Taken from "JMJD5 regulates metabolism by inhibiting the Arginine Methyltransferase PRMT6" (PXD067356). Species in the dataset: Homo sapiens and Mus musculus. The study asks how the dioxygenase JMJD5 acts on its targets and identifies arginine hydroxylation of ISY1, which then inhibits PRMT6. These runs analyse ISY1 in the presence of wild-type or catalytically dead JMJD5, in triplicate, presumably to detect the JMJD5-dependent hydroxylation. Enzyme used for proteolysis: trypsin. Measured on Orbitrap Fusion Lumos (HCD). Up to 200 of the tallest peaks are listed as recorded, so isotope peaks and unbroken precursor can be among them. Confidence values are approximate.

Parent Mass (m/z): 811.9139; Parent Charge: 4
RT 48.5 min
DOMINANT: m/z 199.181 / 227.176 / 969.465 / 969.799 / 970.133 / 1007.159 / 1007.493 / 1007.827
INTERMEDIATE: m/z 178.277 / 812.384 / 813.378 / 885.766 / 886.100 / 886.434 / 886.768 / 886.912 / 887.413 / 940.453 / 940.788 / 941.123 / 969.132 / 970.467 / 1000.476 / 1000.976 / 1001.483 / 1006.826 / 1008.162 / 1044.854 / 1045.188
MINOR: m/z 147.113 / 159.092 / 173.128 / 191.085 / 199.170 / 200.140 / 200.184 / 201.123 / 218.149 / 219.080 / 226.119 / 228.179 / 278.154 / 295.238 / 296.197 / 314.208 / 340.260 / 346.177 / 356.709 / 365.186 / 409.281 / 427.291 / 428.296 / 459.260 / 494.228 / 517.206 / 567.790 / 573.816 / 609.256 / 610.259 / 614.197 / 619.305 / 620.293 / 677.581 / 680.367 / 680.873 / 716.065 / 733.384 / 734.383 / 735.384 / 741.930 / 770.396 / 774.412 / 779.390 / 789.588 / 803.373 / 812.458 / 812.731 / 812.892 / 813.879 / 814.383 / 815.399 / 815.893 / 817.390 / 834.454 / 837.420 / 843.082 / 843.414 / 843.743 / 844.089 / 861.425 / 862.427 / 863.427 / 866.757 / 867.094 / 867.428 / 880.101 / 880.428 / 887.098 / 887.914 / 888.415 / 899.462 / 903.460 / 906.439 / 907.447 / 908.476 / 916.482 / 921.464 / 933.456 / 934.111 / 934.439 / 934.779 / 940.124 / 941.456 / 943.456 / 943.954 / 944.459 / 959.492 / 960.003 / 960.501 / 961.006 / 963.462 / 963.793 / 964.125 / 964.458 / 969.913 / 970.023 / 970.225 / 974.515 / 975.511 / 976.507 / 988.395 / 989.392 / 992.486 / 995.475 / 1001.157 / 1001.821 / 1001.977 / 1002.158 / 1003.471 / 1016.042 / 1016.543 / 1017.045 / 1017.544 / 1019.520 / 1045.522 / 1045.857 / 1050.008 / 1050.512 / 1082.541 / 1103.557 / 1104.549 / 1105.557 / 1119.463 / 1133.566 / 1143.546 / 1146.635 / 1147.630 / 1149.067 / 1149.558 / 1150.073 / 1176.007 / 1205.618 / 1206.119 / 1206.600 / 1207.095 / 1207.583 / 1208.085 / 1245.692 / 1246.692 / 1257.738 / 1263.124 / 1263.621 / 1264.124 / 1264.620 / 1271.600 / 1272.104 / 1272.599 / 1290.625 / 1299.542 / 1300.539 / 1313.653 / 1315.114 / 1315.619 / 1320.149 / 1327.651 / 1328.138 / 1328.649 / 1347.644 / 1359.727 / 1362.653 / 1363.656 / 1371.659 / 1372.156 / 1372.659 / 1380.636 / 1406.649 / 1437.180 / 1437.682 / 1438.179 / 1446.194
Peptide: LLLSYGASRNAVNIFGLRPVDYTDDESMK (prob. 99%)
Molecular formula: C143H226N38O46S
Error: +0.9 ppm
Cleavages seen: 17 of 28
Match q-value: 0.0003
Source protein: BRCA1-associated RING domain protein 1 (BARD1, Q99728)
Location: 512-540
Species: Homo sapiens
Residues whose order the peaks leave open: S8-A11, F15-R18, P19-D21, Y22-D24
Peak assignments: y1+ at 147.113 | a2+ at 199.181 | a2+ 13C at 200.184 | b2+ at 227.176 | b2+ 13C at 228.179 | y2+ at 278.154 | int(LLS-H2O) at 296.197 | int(LLS) at 314.208 | b3+ at 340.260 | y3+ at 365.186 | b4-H2O+ at 409.281 | b4+ at 427.291 | b4+ 13C at 428.296 | y4+ at 494.228 | b11++ at 573.816 | y5+ at 609.256 | y5+ 13C at 610.259 | b13++ at 680.367 | b13++ 13C at 680.873 | y22+++ at 843.082 | y22+++ 13C at 843.414 | y22+++ 13C2 at 843.743 | y23+++ at 866.757 | y24+++ at 885.766 | y24+++ 13C at 886.100 | y24+++ 13C2 at 886.434 | y24+++ 13C3 at 886.768 | y15++ at 886.912 | y25+++ at 940.124 | y16++ at 943.456 | y16++ 13C at 943.954 | y16++ 13C2 at 944.459 | y26+++ at 969.132 | y8+ at 988.395 | y8+ 13C at 989.392 | y17++ at 1000.476 | y17++ 13C at 1000.976 | y17++ 13C2 at 1001.483 | y17++ 13C3 at 1001.977 | y27+++ at 1006.826 | y18++ at 1050.008 | y18++ 13C at 1050.512 | b11+ at 1146.635 | b11+ 13C at 1147.630 | b12+ at 1245.692 | b12+ 13C at 1246.692 | y23-H2O++ at 1290.625 | y11+ at 1299.542 | y11+ 13C at 1300.539 | y24++ at 1328.138 | y24++ 13C at 1328.649 | b13+ at 1359.727